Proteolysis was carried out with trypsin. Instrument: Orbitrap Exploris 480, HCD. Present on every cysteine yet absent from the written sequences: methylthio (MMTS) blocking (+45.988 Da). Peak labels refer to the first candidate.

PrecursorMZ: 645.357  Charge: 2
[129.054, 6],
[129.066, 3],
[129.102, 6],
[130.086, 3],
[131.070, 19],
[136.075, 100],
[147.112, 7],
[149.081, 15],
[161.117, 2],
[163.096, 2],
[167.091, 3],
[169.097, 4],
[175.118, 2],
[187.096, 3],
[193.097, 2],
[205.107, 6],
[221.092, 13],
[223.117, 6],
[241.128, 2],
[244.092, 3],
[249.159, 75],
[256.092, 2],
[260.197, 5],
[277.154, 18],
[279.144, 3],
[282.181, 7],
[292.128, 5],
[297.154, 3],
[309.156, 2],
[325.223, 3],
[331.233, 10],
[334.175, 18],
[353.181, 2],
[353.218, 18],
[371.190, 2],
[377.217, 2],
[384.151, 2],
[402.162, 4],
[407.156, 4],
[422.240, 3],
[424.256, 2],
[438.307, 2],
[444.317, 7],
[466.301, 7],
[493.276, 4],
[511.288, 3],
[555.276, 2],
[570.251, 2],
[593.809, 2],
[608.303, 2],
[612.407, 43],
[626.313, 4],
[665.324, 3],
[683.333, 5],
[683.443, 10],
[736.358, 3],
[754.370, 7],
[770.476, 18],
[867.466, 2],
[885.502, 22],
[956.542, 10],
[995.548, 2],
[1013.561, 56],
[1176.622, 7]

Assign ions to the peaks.
147.112 [y(1) +K], 260.197 [y(2) +I], 331.233 [y(3) +A], 444.317 [y(4) +L], 612.407 [y(6) +PA], 683.443 [y(7) +A], 770.476 [y(8) +S], 885.502 [y(9) +D], 956.542 [y(10) +A], 1013.561 [y(11) +G], 1176.622 [y(12) +Y], 277.154 [b(2) +LY], 334.175 [b(3) +G], 129.102 [y(1)-18], 130.086 [y(1)-17], 995.548 [y(11)-18], 249.159 [a(2)], 129.066 [internal GA], 169.097 [internal AP], 193.097 [internal YG-28], 221.092 [internal YG], 244.092 [internal GAD], 282.181 [internal PAL], 292.128 [internal YGA], 353.218 [internal APAL], 407.156 [internal YGAD], 466.301 [internal PALAI], 136.075 [imm Y]

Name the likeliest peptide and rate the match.
LYGADSAPALAIK - very strong